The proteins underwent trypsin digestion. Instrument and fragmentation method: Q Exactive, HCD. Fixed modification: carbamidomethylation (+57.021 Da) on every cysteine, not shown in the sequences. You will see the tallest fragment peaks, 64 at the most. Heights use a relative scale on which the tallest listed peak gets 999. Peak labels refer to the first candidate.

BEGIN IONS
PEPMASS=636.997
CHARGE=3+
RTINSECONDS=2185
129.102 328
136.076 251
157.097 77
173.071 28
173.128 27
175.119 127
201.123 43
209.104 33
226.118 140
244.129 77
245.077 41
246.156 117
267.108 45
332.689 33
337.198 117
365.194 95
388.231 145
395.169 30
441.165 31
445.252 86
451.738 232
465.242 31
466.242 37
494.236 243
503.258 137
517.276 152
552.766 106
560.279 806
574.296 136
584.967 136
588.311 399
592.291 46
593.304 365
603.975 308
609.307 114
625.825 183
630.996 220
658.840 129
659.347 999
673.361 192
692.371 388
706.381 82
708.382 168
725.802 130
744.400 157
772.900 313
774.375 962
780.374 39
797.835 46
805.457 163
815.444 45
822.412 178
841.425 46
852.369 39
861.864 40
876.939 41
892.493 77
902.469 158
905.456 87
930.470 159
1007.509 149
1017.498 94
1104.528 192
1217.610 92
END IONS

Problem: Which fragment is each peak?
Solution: 175.119 [y1] | 388.231 [y3] | 517.276 [y4] | 588.311 [y5] | 659.347 [y6] | 774.375 [y7] | 902.469 [y8] | 451.738 [y8++] | 1017.498 [y9] | 1104.528 [y10] | 552.766 [y10++] | 1217.610 [y11] | 609.307 [y11++] | 658.840 [y12++] | 708.382 [y13++] | 772.900 [y14++] | 841.425 [y15++] | 876.939 [y16++] | 584.967 [y16+++] | 905.456 [y17++] | 603.975 [y17+++] | 157.097 [b2] | 365.194 [b4] | 494.236 [b5] | 593.304 [b6] | 692.371 [b7] | 805.457 [b8] | 892.493 [b9] | 1007.509 [b10] | 625.825 [b12++] | 129.102 [a2] | 337.198 [a4] | 466.242 [a5] | 630.996 [p-H2O+++] | 173.128 [LS-CO internal] | 201.123 [LS internal] | 209.104 [AH internal] | 244.129 [DK internal] | 267.108 [HE internal] | 395.169 [GAHE internal]

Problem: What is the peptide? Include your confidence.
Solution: VGAHEVVLSDKDAAENVR
Probability correct: 0.99